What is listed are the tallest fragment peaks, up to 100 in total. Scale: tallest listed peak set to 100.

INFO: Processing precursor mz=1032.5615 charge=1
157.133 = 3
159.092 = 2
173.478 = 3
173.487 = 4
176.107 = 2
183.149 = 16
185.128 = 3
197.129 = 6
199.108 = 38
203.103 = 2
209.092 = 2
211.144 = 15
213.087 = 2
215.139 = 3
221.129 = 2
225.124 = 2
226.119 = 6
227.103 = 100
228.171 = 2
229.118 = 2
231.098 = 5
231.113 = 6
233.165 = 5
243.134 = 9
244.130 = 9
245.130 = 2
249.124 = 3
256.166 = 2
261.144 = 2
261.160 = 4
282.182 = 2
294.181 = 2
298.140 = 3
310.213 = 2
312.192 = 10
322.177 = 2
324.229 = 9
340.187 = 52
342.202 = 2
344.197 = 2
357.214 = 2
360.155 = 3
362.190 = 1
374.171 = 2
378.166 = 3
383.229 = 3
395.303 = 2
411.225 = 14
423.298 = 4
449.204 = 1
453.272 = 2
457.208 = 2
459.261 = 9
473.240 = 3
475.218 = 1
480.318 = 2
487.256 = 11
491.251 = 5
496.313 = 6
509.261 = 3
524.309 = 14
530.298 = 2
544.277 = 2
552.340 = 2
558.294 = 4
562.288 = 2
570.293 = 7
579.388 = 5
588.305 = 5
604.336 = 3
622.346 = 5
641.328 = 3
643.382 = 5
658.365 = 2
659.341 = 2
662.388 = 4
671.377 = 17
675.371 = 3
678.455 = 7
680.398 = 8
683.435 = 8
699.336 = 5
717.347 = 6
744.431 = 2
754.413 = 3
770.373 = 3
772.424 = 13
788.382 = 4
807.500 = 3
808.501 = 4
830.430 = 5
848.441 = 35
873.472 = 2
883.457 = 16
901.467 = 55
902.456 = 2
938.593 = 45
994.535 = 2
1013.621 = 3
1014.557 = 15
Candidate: ALPEIFTEL
How sure: 99%
Chemical formula: C49H77N9O15 | Precursor mass error: +0.3 ppm | Share of listed intensity explained: 43% | Cleavages seen: 7 of 8 | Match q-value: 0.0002 | Neutral mass: 1031.554 Da
Matched peaks:
- 901.467: b8
- 340.187: int(LPE)
- 848.441: y7
- 671.377: b6
- 883.457: b8-H2O
- 1014.557: precursor-H2O
- 524.309: b5
- 411.225: b4
- 772.424: b7
- 487.256: int(PEIF)
- 243.134: y2-H2O
- 717.347: int(PEIFTE)
- 496.313: a5
- 643.382: a6
- 622.346: y5
- 491.251: y4-H2O
- 830.430: y7-H2O
- 588.305: int(PEIFT)
- 157.133: a2
- 383.229: a4
- 754.413: b7-H2O
- 509.261: y4
- 604.336: y5-H2O
- 185.128: b2
- 360.155: int(FTE-H2O)
- 378.166: int(FTE)
- 873.472: a8
- 453.272: int(LPEI)
- 282.182: b3
- 322.177: int(LPE-H2O)
- 744.431: a7
- 261.144: y2
- 362.190: y3

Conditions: The sample was obtained from Homo sapiens. Sample conditions: run type: fraction series; strain: SK-N-MC expressing HLA-A*02:01; material: cells; health: Ewing sarcoma; treatment: interferon gamma; dose: 100 IU/mL; time: 24 h; extract: HLA class I peptides (bb7.2 immunoprecipitation); fraction: 1. Was there a digestion step? No, the peptides were measured without protease treatment. Note that the data were acquired on Orbitrap Fusion with HCD fragmentation.